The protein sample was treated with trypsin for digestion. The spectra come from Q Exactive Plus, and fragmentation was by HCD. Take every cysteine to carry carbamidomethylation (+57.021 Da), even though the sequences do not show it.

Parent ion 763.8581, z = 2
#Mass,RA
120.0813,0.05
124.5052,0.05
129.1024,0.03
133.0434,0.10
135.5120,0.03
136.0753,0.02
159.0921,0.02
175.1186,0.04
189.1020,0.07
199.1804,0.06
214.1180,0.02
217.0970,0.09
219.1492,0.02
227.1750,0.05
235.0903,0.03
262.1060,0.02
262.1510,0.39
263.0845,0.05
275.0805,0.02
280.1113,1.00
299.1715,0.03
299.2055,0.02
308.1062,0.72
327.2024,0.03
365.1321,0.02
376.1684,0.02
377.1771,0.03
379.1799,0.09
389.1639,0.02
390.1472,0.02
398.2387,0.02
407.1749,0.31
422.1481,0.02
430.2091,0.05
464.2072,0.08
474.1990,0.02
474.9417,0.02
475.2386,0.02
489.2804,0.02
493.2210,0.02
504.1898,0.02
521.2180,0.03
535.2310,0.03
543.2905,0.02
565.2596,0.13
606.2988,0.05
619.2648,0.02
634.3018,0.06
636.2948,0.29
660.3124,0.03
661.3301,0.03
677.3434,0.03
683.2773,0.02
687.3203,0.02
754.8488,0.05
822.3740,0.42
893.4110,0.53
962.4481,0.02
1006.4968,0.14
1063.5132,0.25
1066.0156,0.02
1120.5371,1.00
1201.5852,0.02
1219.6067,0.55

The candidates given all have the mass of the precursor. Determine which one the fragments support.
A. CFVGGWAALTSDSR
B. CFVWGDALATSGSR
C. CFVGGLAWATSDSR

Answer: C
b and y ion matches: 13 for A, 6 for B and 16 for C.

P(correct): 0.99
Assigned peaks:
1120.5371 y11
280.1113 a2
308.1062 b2
1219.6067 y12
893.4110 y8
822.3740 y7
262.1510 y2
407.1749 b3
636.2948 y6
1006.4968 y9
565.2596 y5
133.0434 a1
379.1799 a3
464.2072 y4
634.3018 b6
120.0813 F immonium
430.2091 AWAT internal
754.8488 prec-H2O^2+
175.1186 y1
327.2024 VGGL internal
521.2180 b5
377.1771 y3
299.1715 GGLA internal
493.2210 a5
962.4481 b9
159.0921 W immonium
214.1180 VGG internal
1201.5852 y12-H2O
389.1639 b3-H2O
619.2648 y6-NH3